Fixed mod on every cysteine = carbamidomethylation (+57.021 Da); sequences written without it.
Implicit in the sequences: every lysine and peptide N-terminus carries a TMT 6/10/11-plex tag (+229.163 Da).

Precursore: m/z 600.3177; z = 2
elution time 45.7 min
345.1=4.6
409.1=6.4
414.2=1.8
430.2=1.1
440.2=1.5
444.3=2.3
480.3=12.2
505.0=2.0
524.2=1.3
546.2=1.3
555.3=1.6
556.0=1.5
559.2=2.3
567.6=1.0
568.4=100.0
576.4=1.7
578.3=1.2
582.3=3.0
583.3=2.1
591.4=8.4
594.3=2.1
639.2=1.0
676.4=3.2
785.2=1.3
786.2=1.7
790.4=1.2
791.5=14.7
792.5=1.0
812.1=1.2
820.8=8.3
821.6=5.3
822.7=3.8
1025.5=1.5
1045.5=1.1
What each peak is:
m/z 791.5: b5
m/z 591.4: precursor-H2O++
m/z 409.1: y3
m/z 676.4: b4
m/z 1025.5: b7
m/z 792.5: b5 M+1
Top candidate: TVVFDSM[Oxidation]R
Posterior probability: 90%
Mods: oxidation on M7; Molecular formula: C49[13C]4H87N12[15N]O16S; Precursor mass error: -0.9 ppm; Matched intensity: 17%; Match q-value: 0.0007; Neutral mass: 1198.621 Da; Stretches of unproven order: T1-F4, S6-M7

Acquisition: The specimen is from Homo sapiens. Recorded for this sample: fraction: 2. Proteolysis: trypsin. Instrument: Orbitrap Fusion Lumos; fragmentation: CID. Fragments were measured at unit resolution, so match them within 0.5 m/z.